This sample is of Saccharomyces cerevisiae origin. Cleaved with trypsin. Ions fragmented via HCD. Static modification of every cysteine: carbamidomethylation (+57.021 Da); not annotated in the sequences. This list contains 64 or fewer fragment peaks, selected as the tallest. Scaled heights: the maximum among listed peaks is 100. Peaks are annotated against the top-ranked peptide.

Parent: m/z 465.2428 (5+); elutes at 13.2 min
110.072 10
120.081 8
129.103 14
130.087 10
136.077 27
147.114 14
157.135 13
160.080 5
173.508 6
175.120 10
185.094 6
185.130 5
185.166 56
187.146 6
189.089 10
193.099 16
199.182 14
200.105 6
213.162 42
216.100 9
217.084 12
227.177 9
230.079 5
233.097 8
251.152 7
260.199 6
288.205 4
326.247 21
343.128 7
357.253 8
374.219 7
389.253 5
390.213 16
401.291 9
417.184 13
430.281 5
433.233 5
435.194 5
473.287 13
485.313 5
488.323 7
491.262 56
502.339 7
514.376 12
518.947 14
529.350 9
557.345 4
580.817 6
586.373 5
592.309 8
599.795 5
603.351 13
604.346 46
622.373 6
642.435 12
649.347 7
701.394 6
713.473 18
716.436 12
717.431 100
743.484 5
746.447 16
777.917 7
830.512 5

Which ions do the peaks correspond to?
y1 +K 147.114, y2 +L 260.199, y3 +P 357.253, y5 +GA 485.313, y6 +H 622.373, y12²⁺ 580.817, y13²⁺ +H 649.347, y13³⁺ 433.233, y16²⁺ +GSL 777.917, y16³⁺ 518.947, y18³⁺ +GY 592.309, b2 +MT 233.097, b4 +TT 435.194, y1-H2O 129.103, y1-NH3 130.087, b4-H2O 417.184, imm(H) 110.072, imm(Y) 136.077

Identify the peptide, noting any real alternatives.
MTTTIGYGSLHAGSHSVHGAPLK
Assignment confidence: high, 99%
Probably co-isolated: SEAQIILR/2 at m/z 465.28, with y1 175.120, b2 217.084, y2 288.205, y3 401.291, y4 514.376, y5 642.435, y6 713.473